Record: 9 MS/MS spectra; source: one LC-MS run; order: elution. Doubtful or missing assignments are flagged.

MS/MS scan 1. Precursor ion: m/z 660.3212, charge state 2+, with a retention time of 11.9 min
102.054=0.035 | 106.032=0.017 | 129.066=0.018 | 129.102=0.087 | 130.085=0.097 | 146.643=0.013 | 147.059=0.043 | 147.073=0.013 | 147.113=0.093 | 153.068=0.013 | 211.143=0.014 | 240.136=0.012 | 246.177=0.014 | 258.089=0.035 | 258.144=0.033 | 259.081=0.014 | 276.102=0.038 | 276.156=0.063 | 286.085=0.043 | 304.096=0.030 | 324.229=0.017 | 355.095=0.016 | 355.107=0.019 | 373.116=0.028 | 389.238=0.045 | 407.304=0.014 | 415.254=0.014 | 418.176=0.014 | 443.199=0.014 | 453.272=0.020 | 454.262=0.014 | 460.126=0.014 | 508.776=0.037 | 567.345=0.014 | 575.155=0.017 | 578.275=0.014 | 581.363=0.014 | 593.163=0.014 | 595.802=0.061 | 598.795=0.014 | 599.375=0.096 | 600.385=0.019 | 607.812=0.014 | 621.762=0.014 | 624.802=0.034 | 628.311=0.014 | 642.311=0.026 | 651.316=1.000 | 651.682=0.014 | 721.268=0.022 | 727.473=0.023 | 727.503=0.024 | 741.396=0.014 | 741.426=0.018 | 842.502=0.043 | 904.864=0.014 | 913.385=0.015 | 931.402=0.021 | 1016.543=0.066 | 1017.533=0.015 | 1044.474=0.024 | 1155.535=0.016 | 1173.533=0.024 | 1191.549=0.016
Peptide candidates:
#1 E[+14.0157]C[+57.0215]C[+57.0215]EKPLLEK - 0.90
Theoretical neutral mass: 1318.6261 Da
Mass error: +1.3 ppm
Cleavages seen: 6 of 9
Protein match: Albumin (ALB, P02768)
Identified fragments:
102.054=0.035 <imm. E> | 106.032=0.017 <?> | 129.066=0.018 <?> | 129.102=0.087 <y1-H2O> | 130.085=0.097 <y1-NH3> | 146.643=0.013 <?> | 147.059=0.043 <?> | 147.073=0.013 <?> | 147.113=0.093 <y1> | 153.068=0.013 <?> | 211.143=0.014 <int(PL)> | 240.136=0.012 <?> | 246.177=0.014 <?> | 258.089=0.035 <?> | 258.144=0.033 <y2-H2O> | 259.081=0.014 <?> | 276.102=0.038 <a2> | 276.156=0.063 <y2> | 286.085=0.043 <b2-H2O> | 304.096=0.030 <b2> | 324.229=0.017 <int(PLL)> | 355.095=0.016 <?> | 355.107=0.019 <?> | 373.116=0.028 <?> | 389.238=0.045 <y3> | 407.304=0.014 <?> | 415.254=0.014 <?> | 418.176=0.014 <int(C[+57.0215]EK)> | 443.199=0.014 <?> | 453.272=0.020 <int(PLLE)> | 454.262=0.014 <?> | 460.126=0.014 <?> | 508.776=0.037 <y8++> | 567.345=0.014 <?> | 575.155=0.017 <b4-H2O> | 578.275=0.014 <?> | 581.363=0.014 <y5-H2O> | 593.163=0.014 <b4> | 595.802=0.061 <?> | 598.795=0.014 <?> | 599.375=0.096 <y5> | 600.385=0.019 <?> | 607.812=0.014 <?> | 621.762=0.014 <?> | 624.802=0.034 <?> | 628.311=0.014 <?> | 642.311=0.026 <?> | 651.316=1.000 <precursor-H2O++> | 651.682=0.014 <?> | 721.268=0.022 <b5> | 727.473=0.023 <y6> | 727.503=0.024 <?> | 741.396=0.014 <?> | 741.426=0.018 <?> | 842.502=0.043 <?> | 904.864=0.014 <?> | 913.385=0.015 <b7-H2O> | 931.402=0.021 <b7> | 1016.543=0.066 <y8> | 1017.533=0.015 <?> | 1044.474=0.024 <b8> | 1155.535=0.016 <b9-H2O> | 1173.533=0.024 <b9> | 1191.549=0.016 <?>

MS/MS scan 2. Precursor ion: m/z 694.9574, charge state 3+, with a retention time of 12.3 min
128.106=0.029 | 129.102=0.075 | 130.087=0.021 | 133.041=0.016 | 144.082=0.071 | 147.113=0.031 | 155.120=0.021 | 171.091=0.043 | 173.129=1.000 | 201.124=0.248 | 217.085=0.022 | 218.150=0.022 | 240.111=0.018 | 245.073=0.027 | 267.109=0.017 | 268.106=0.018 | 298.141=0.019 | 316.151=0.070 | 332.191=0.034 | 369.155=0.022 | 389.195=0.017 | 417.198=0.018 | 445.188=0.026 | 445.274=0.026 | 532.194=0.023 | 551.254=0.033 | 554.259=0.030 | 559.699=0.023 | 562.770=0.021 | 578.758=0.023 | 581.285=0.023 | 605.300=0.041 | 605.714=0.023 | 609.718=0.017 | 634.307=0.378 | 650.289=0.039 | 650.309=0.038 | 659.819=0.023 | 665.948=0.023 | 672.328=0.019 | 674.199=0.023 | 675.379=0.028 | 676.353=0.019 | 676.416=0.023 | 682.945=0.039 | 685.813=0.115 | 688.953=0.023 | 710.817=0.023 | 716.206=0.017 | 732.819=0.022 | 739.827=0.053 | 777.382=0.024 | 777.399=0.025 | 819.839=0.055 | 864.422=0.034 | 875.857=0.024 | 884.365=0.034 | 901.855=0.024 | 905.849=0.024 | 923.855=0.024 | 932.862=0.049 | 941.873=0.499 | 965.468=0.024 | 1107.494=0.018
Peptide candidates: no peptide assigned

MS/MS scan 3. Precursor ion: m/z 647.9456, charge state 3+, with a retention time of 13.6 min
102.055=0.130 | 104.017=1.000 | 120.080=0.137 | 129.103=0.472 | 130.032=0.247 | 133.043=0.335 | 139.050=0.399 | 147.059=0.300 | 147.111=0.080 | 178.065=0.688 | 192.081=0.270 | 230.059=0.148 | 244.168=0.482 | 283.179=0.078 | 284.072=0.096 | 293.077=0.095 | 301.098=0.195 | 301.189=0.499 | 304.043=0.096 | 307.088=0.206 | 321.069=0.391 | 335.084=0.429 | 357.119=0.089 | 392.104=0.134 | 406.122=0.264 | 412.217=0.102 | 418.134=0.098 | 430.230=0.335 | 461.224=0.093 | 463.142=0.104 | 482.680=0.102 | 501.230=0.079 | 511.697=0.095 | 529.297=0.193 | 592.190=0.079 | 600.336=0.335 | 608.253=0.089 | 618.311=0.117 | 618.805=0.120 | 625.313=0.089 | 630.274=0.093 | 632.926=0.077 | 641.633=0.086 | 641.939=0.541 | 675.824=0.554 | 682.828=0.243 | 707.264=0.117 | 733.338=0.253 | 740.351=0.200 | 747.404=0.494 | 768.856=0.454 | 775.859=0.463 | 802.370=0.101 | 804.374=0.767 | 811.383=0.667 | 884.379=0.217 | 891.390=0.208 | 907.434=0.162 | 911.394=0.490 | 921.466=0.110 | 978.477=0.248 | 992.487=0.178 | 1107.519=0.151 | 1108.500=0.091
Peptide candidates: unassigned

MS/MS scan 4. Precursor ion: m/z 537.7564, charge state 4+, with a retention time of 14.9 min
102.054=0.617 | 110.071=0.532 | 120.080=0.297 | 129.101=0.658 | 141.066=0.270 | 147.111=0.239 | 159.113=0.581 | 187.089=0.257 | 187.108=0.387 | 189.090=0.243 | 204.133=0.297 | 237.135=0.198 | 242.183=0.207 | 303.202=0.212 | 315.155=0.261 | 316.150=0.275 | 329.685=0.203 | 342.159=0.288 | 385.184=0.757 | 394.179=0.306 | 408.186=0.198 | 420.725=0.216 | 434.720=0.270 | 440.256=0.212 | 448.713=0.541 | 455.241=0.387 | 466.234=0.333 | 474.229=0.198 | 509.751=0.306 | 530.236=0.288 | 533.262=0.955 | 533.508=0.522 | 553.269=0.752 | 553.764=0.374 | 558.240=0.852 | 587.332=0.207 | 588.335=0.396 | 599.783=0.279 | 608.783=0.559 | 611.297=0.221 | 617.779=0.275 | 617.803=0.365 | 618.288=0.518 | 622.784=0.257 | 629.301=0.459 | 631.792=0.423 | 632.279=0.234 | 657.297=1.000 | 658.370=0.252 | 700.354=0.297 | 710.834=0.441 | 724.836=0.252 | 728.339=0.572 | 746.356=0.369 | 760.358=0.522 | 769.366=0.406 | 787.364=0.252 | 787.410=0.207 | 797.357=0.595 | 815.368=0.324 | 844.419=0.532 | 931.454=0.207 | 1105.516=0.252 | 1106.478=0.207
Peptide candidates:
#1 HTFSGVAS[+27.9949]VESSSGEAFHVGK - 0.35
#2 HTFS[+27.9949]GVASVESSSGEAFHVGK - 0.15
#3 [+27.9949]-HTFSGVASVESSSGEAFHVGK - 0.15
#4 HT[+27.9949]FSGVASVESSSGEAFHVGK - 0.10
Identified fragments for the first candidate:
102.054=0.617 <imm. E> | 110.071=0.532 <imm. H> | 120.080=0.297 <imm. F> | 129.101=0.658 <y1-H2O> | 141.066=0.270 <?> | 147.111=0.239 <y1> | 159.113=0.581 <?> | 187.089=0.257 <?> | 187.108=0.387 <y2-NH3> | 189.090=0.243 <?> | 204.133=0.297 <y2> | 237.135=0.198 <int(HV)> | 242.183=0.207 <?> | 303.202=0.212 <y3> | 315.155=0.261 <b6++> | 316.150=0.275 <int(VES)> | 329.685=0.203 <y6++> | 342.159=0.288 <?> | 385.184=0.757 <?> | 394.179=0.306 <?> | 408.186=0.198 <b8++> | 420.725=0.216 <?> | 434.720=0.270 <?> | 440.256=0.212 <y4> | 448.713=0.541 <b9-H2O++> | 455.241=0.387 <int(AFHV)> | 466.234=0.333 <y9++> | 474.229=0.198 <?> | 509.751=0.306 <y10++> | 530.236=0.288 <b5> | 533.262=0.955 <precursor-H2O++++> | 533.508=0.522 <precursor-NH3++++> | 553.269=0.752 <y11++> | 553.764=0.374 <?> | 558.240=0.852 <?> | 587.332=0.207 <y5> | 588.335=0.396 <?> | 599.783=0.279 <?> | 608.783=0.559 <y12-H2O++> | 611.297=0.221 <b6-H2O> | 617.779=0.275 <y12++> | 617.803=0.365 <?> | 618.288=0.518 <?> | 622.784=0.257 <?> | 629.301=0.459 <b6> | 631.792=0.423 <?> | 632.279=0.234 <?> | 657.297=1.000 <?> | 658.370=0.252 <y6> | 700.354=0.297 <b7> | 710.834=0.441 <?> | 724.836=0.252 <y14++> | 728.339=0.572 <?> | 746.356=0.369 <?> | 760.358=0.522 <y15++> | 769.366=0.406 <?> | 787.364=0.252 <?> | 787.410=0.207 <y7> | 797.357=0.595 <b8-H2O> | 815.368=0.324 <b8> | 844.419=0.532 <y8> | 931.454=0.207 <y9> | 1105.516=0.252 <y11> | 1106.478=0.207 <?>

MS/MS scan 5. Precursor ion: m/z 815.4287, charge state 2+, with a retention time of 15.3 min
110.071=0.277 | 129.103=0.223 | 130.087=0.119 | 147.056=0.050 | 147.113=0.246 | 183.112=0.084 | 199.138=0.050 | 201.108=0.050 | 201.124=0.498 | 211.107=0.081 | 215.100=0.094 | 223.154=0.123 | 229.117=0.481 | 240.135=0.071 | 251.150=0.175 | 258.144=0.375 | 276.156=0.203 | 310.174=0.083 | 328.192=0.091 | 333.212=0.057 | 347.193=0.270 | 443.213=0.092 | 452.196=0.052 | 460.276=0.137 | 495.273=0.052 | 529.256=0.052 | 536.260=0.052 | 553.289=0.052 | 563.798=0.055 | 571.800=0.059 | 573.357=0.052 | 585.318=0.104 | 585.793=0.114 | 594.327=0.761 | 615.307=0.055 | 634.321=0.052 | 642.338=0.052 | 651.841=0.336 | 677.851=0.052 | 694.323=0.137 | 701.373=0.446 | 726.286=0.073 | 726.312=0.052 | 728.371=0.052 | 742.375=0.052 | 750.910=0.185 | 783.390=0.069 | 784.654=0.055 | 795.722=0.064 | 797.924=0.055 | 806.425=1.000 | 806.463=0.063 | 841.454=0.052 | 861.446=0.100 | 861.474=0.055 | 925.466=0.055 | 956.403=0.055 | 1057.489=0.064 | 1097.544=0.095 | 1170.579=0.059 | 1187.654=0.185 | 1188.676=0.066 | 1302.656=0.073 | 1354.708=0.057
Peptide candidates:
#1 EVVDPTKC[+71.0371]NLLAEK - 0.75
Identified fragments:
110.071=0.277 <?> | 129.103=0.223 <y1-H2O> | 130.087=0.119 <y1-NH3> | 147.056=0.050 <?> | 147.113=0.246 <y1> | 183.112=0.084 <?> | 199.138=0.050 <?> | 201.108=0.050 <?> | 201.124=0.498 <a2> | 211.107=0.081 <b2-H2O> | 215.100=0.094 <int(VD)> | 223.154=0.123 <?> | 229.117=0.481 <b2> | 240.135=0.071 <?> | 251.150=0.175 <?> | 258.144=0.375 <y2-H2O> | 276.156=0.203 <y2> | 310.174=0.083 <b3-H2O> | 328.192=0.091 <b3> | 333.212=0.057 <?> | 347.193=0.270 <y3> | 443.213=0.092 <b4> | 452.196=0.052 <?> | 460.276=0.137 <y4> | 495.273=0.052 <y8++> | 529.256=0.052 <b9++> | 536.260=0.052 <?> | 553.289=0.052 <?> | 563.798=0.055 <?> | 571.800=0.059 <?> | 573.357=0.052 <y5> | 585.318=0.104 <y10-H2O++> | 585.793=0.114 <b10++> | 594.327=0.761 <y10++> | 615.307=0.055 <?> | 634.321=0.052 <?> | 642.338=0.052 <b11++> | 651.841=0.336 <y11++> | 677.851=0.052 <b12++> | 694.323=0.137 <?> | 701.373=0.446 <y12++> | 726.286=0.073 <?> | 726.312=0.052 <?> | 728.371=0.052 <int(PTKC[+71.0371]NL)> | 742.375=0.052 <b13++> | 750.910=0.185 <y13++> | 783.390=0.069 <?> | 784.654=0.055 <?> | 795.722=0.064 <?> | 797.924=0.055 <?> | 806.425=1.000 <precursor-H2O++> | 806.463=0.063 <?> | 841.454=0.052 <?> | 861.446=0.100 <y7> | 861.474=0.055 <?> | 925.466=0.055 <?> | 956.403=0.055 <?> | 1057.489=0.064 <b9> | 1097.544=0.095 <?> | 1170.579=0.059 <b10> | 1187.654=0.185 <y10> | 1188.676=0.066 <?> | 1302.656=0.073 <y11> | 1354.708=0.057 <b12>

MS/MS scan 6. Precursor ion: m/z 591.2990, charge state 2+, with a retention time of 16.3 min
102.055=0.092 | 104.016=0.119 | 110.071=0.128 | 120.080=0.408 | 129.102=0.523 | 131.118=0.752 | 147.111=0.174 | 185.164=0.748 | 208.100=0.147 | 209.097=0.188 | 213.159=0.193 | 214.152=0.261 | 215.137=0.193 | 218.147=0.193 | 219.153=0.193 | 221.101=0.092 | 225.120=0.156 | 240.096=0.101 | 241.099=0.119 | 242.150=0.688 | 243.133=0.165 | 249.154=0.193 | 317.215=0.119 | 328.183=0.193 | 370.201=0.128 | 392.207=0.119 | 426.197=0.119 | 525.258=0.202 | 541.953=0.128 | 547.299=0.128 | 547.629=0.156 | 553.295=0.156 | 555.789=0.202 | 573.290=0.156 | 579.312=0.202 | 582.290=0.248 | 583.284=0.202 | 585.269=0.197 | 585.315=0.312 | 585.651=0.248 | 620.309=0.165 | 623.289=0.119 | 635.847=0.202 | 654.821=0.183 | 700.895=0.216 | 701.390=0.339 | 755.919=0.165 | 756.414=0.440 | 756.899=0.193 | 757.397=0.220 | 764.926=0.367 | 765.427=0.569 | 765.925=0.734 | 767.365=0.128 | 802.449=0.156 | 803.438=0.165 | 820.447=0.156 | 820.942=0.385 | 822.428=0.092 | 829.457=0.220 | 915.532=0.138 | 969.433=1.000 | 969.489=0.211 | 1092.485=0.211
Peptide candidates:
#1 VLDSFC[+57.0215]E[+14.0157]GLK - 0.90
Theoretical neutral mass: 1180.5798 Da
Mass error: +3.1 ppm
Cleavages seen: 6 of 9
Protein match: Hemoglobin fetal subunit beta (P02081)
Identified fragments:
102.055=0.092 <?> | 104.016=0.119 <?> | 110.071=0.128 <?> | 120.080=0.408 <imm. F> | 129.102=0.523 <y1-H2O> | 131.118=0.752 <?> | 147.111=0.174 <y1> | 185.164=0.748 <a2> | 208.100=0.147 <?> | 209.097=0.188 <?> | 213.159=0.193 <b2> | 214.152=0.261 <?> | 215.137=0.193 <?> | 218.147=0.193 <?> | 219.153=0.193 <?> | 221.101=0.092 <?> | 225.120=0.156 <?> | 240.096=0.101 <?> | 241.099=0.119 <?> | 242.150=0.688 <?> | 243.133=0.165 <?> | 249.154=0.193 <?> | 317.215=0.119 <y3> | 328.183=0.193 <b3> | 370.201=0.128 <?> | 392.207=0.119 <?> | 426.197=0.119 <?> | 525.258=0.202 <?> | 541.953=0.128 <?> | 547.299=0.128 <?> | 547.629=0.156 <?> | 553.295=0.156 <?> | 555.789=0.202 <?> | 573.290=0.156 <?> | 579.312=0.202 <?> | 582.290=0.248 <precursor-H2O++> | 583.284=0.202 <?> | 585.269=0.197 <?> | 585.315=0.312 <?> | 585.651=0.248 <?> | 620.309=0.165 <y5> | 623.289=0.119 <?> | 635.847=0.202 <?> | 654.821=0.183 <?> | 700.895=0.216 <?> | 701.390=0.339 <?> | 755.919=0.165 <?> | 756.414=0.440 <?> | 756.899=0.193 <?> | 757.397=0.220 <?> | 764.926=0.367 <?> | 765.427=0.569 <?> | 765.925=0.734 <?> | 767.365=0.128 <y6> | 802.449=0.156 <?> | 803.438=0.165 <?> | 820.447=0.156 <?> | 820.942=0.385 <?> | 822.428=0.092 <?> | 829.457=0.220 <?> | 915.532=0.138 <?> | 969.433=1.000 <y8> | 969.489=0.211 <?> | 1092.485=0.211 <?>

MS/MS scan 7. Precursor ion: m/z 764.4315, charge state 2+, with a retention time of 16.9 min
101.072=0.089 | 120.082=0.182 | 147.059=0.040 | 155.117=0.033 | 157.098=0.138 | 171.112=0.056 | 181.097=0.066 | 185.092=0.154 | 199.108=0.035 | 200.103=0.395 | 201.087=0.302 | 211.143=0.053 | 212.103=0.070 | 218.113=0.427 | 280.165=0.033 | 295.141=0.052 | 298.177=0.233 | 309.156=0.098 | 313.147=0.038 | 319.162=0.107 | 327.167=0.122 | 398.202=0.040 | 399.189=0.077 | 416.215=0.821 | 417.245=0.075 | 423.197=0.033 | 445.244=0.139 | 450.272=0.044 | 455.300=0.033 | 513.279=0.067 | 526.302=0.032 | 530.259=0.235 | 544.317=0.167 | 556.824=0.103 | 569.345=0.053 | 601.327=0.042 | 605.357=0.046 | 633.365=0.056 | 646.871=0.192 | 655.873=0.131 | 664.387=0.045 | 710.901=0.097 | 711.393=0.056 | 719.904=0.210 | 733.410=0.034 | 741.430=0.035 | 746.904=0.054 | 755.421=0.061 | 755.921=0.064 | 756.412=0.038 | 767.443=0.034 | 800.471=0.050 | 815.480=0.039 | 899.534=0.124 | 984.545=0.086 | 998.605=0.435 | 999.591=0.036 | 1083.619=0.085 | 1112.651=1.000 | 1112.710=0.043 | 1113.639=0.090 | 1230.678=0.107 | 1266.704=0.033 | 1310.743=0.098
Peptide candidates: unassigned

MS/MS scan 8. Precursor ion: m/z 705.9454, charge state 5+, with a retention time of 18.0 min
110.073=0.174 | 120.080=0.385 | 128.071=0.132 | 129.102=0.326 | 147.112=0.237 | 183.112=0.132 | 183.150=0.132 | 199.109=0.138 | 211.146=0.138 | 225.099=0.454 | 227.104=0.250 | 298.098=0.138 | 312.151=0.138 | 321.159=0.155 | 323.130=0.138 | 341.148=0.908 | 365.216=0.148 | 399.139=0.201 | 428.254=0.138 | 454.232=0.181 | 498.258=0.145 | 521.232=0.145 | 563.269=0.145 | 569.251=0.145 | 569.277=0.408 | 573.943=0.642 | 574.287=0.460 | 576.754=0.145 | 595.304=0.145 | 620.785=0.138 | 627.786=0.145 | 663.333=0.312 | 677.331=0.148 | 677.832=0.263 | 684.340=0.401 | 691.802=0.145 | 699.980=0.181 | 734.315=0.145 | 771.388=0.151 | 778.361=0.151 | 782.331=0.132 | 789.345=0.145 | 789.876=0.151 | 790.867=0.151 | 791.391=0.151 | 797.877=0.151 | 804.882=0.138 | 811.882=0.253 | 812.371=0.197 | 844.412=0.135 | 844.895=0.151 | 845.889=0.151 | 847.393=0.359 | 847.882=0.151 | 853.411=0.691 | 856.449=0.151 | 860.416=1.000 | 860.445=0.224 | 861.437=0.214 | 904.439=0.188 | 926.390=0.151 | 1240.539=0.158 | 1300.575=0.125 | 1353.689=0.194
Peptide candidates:
#1 SHC[+57.0215]IAEVEKDAIPENLPPLTADFAED[+14.0157]KDVC[+57.0215]K - 0.20
#2 SHC[+57.0215]IAEVEKDAIPENLPPLTADFAEDK[+14.0157]DVC[+57.0215]K - 0.10
#3 SHC[+57.0215]IAEVEKDAIPENLPPLTADFAE[+14.0157]DKDVC[+57.0215]K - 0.05
Identified fragments for the first candidate:
110.073=0.174 <imm. H> | 120.080=0.385 <imm. F> | 128.071=0.132 <?> | 129.102=0.326 <y1-H2O> | 147.112=0.237 <y1> | 183.112=0.132 <?> | 183.150=0.132 <?> | 199.109=0.138 <?> | 211.146=0.138 <?> | 225.099=0.454 <b2> | 227.104=0.250 <?> | 298.098=0.138 <?> | 312.151=0.138 <?> | 321.159=0.155 <?> | 323.130=0.138 <?> | 341.148=0.908 <int(PEN)> | 365.216=0.148 <?> | 399.139=0.201 <?> | 428.254=0.138 <?> | 454.232=0.181 <int(IPEN)> | 498.258=0.145 <int(PLTAD)> | 521.232=0.145 <y4> | 563.269=0.145 <y9++> | 569.251=0.145 <b5> | 569.277=0.408 <?> | 573.943=0.642 <y15+++> | 574.287=0.460 <?> | 576.754=0.145 <b10-NH3++> | 595.304=0.145 <int(PPLTAD)> | 620.785=0.138 <b11++> | 627.786=0.145 <?> | 663.333=0.312 <?> | 677.331=0.148 <b12++> | 677.832=0.263 <?> | 684.340=0.401 <?> | 691.802=0.145 <?> | 699.980=0.181 <?> | 734.315=0.145 <?> | 771.388=0.151 <?> | 778.361=0.151 <?> | 782.331=0.132 <?> | 789.345=0.145 <?> | 789.876=0.151 <?> | 790.867=0.151 <?> | 791.391=0.151 <?> | 797.877=0.151 <?> | 804.882=0.138 <?> | 811.882=0.253 <y14++> | 812.371=0.197 <?> | 844.412=0.135 <?> | 844.895=0.151 <?> | 845.889=0.151 <?> | 847.393=0.359 <b15++> | 847.882=0.151 <?> | 853.411=0.691 <?> | 856.449=0.151 <?> | 860.416=1.000 <y15++> | 860.445=0.224 <?> | 861.437=0.214 <?> | 904.439=0.188 <?> | 926.390=0.151 <b8> | 1240.539=0.158 <b11> | 1300.575=0.125 <?> | 1353.689=0.194 <?>

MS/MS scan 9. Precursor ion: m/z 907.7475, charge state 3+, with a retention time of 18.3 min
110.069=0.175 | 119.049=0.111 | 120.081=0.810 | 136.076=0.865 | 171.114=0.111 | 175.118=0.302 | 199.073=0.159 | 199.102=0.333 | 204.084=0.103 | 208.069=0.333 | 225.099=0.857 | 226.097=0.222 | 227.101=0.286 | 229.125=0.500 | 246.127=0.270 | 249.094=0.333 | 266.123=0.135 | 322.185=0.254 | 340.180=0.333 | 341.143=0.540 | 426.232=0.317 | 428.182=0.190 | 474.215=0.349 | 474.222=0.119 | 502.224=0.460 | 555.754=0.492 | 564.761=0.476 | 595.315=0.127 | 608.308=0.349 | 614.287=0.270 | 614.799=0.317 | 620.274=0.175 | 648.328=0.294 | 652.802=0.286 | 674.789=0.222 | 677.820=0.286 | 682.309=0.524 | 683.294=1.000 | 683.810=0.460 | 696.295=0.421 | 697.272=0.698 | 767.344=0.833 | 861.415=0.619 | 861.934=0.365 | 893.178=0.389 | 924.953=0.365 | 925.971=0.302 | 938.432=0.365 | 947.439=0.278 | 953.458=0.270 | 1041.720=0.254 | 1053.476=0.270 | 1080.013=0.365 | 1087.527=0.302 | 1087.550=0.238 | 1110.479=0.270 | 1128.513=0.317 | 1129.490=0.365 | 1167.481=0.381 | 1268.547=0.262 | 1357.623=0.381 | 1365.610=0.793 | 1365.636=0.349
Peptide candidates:
#1 HQPQEFPTYVEPTNDE[+14.0157]IC[+57.0215]EAFR - 0.45
#2 HQPQEFPTYVEPTNDEIC[+57.0215]E[+14.0157]AFR - 0.45
Identified fragments for the first candidate:
110.069=0.175 <imm. H> | 119.049=0.111 <?> | 120.081=0.810 <imm. F> | 136.076=0.865 <imm. Y> | 171.114=0.111 <?> | 175.118=0.302 <y1> | 199.073=0.159 <?> | 199.102=0.333 <?> | 204.084=0.103 <?> | 208.069=0.333 <?> | 225.099=0.857 <?> | 226.097=0.222 <?> | 227.101=0.286 <?> | 229.125=0.500 <?> | 246.127=0.270 <?> | 249.094=0.333 <b2-NH3> | 266.123=0.135 <b2> | 322.185=0.254 <y2> | 340.180=0.333 <?> | 341.143=0.540 <?> | 426.232=0.317 <?> | 428.182=0.190 <?> | 474.215=0.349 <b4-NH3> | 474.222=0.119 <b8-H2O++> | 502.224=0.460 <int(PQEF)> | 555.754=0.492 <b9-H2O++> | 564.761=0.476 <b9++> | 595.315=0.127 <?> | 608.308=0.349 <?> | 614.287=0.270 <b10++> | 614.799=0.317 <?> | 620.274=0.175 <b5> | 648.328=0.294 <?> | 652.802=0.286 <?> | 674.789=0.222 <y11-NH3++> | 677.820=0.286 <?> | 682.309=0.524 <?> | 683.294=1.000 <y11++> | 683.810=0.460 <?> | 696.295=0.421 <?> | 697.272=0.698 <?> | 767.344=0.833 <b6> | 861.415=0.619 <?> | 861.934=0.365 <?> | 893.178=0.389 <?> | 924.953=0.365 <?> | 925.971=0.302 <?> | 938.432=0.365 <y7> | 947.439=0.278 <b8-H2O> | 953.458=0.270 <?> | 1041.720=0.254 <?> | 1053.476=0.270 <y8> | 1080.013=0.365 <?> | 1087.527=0.302 <?> | 1087.550=0.238 <?> | 1110.479=0.270 <b9-H2O> | 1128.513=0.317 <b9> | 1129.490=0.365 <?> | 1167.481=0.381 <?> | 1268.547=0.262 <y10> | 1357.623=0.381 <?> | 1365.610=0.793 <y11> | 1365.636=0.349 <?>

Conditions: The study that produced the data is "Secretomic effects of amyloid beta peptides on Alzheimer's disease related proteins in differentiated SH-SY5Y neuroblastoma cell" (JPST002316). The sample comes from Homo sapiens. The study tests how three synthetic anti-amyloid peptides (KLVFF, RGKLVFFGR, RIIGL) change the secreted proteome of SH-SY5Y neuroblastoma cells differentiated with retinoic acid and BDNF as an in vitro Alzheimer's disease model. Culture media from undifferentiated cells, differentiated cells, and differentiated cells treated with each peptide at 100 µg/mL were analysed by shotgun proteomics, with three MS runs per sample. Experimental condition: strain: SH-SY5Y; material: culture medium (secretome); treatment: none; medium: DMEM with 10% FBS; method: nanoLC ZenoTOF 7600 DDA. The peptides result from digestion with trypsin. Frag. method: HCD.